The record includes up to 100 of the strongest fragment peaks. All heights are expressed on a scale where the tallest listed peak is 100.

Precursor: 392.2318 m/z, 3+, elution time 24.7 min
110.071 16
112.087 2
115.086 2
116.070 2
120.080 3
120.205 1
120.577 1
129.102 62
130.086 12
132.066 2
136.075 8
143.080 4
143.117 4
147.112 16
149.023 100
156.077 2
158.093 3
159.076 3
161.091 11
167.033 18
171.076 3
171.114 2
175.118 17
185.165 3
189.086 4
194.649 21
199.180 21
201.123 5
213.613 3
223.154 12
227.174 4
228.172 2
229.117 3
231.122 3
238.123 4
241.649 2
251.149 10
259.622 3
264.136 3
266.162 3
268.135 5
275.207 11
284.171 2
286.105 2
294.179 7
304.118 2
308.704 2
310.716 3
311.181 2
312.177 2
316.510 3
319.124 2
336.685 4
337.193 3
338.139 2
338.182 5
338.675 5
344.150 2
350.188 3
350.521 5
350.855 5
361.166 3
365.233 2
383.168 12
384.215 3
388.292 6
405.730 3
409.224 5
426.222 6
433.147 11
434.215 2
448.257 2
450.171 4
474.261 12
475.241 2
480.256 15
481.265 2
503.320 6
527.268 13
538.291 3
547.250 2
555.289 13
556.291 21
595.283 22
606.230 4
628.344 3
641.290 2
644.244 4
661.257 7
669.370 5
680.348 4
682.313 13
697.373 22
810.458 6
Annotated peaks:
mz,ion
110.071,Imm-H
112.087,Imm-R-NH3
158.093,y1-NH3
175.118,y1
213.613,y3²⁺
228.172,b2
264.136,y4²⁺
312.177,y2
316.510,y8³⁺
365.233,b3
405.730,y7²⁺
426.222,y3
474.261,y8²⁺
527.268,y4
680.348,y6-NH3
697.373,y6
810.458,y7
Interpretation: VKHIGITNHR (almost certain)
PTMs: none
Intensity explained: 17%
Cleavages seen: 7 of 9
Precursor neutral mass: 1173.674 Da

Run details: Experimental condition: material: cell lysate; treatment: vehicle (DMSO); time: 4 h. Digestion was done with trypsin. MS/MS acquired on Orbitrap Fusion.